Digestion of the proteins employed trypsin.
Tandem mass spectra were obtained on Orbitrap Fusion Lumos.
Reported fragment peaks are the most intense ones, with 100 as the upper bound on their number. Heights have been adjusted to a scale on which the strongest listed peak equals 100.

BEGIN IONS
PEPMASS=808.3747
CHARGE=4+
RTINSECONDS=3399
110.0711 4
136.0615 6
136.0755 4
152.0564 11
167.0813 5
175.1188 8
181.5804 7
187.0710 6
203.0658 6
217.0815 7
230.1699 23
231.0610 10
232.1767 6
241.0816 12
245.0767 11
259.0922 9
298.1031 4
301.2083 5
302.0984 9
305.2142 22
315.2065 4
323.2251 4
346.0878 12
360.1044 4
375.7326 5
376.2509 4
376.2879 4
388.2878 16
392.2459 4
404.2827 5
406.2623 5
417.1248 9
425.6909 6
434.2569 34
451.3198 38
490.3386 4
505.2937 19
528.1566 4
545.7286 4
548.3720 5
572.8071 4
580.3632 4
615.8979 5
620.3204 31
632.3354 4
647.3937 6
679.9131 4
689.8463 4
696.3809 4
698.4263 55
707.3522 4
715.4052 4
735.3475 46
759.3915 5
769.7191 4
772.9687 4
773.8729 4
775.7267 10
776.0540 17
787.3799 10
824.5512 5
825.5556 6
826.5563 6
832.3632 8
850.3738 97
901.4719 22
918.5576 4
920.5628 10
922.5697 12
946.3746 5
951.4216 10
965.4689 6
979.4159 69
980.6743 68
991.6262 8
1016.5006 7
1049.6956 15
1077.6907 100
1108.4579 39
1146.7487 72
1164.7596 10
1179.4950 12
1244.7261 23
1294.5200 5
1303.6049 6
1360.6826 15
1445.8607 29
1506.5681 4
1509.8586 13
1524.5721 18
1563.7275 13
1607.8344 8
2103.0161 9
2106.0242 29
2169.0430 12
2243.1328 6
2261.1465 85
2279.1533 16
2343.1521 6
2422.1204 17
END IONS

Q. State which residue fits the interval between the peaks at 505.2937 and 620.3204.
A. The gap comes to 115.0267. The residue that fits is aspartate (D), residue mass 115.0269.

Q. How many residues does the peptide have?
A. It has 20 residues.

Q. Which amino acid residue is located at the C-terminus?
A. Lysine [K].

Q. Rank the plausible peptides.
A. (+304.21)-EADDDEEADDDVSEM(+15.99)PS(+79.97)PK(+304.21)K(+304.21)
Estimated confidence: 0.99

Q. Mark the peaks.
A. 187.0710 [internal AD]; 203.0658 [internal DD-CO]; 217.0815 [internal SE]; 231.0610 [internal DD]; 241.0816 [internal EE-H2O]; 245.0767 [internal DE]; 259.0922 [internal EE]; 302.0984 [internal ADD]; 305.2142 [intact tag]; 346.0878 [internal DDD]; 360.1044 [internal DDE]; 406.2623 [a1]; 417.1248 [internal ADDD]; 434.2569 [b1]; 451.3198 [y1]; 505.2937 [b2]; 620.3204 [b3]; 647.3937 [y6-H3PO4++]; 696.3809 [y6++]; 707.3522 [a4]; 735.3475 [b4]; 832.3632 [b5-H2O]; 850.3738 [b5]; 951.4216 [a6]; 979.4159 [b6]; 980.6743 [y3]; 1049.6956 [y4-H3PO4]; 1108.4579 [b7]; 1146.7487 [y5-H3PO4]; 1179.4950 [b8]; 1244.7261 [y5]; 1294.5200 [b9]; 1506.5681 [b11-H2O]; 1509.8586 [y8-H3PO4]; 1524.5721 [b11]; 1607.8344 [y8]

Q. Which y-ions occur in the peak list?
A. y1, y3, y5, y6 and y8.

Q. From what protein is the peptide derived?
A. DNA (cytosine-5)-methyltransferase 1 (Dnmt1, P13864), residues 701 to 720.

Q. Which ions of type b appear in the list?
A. b1, b2, b3, b4, b5, b6, b7, b8, b9 and b11.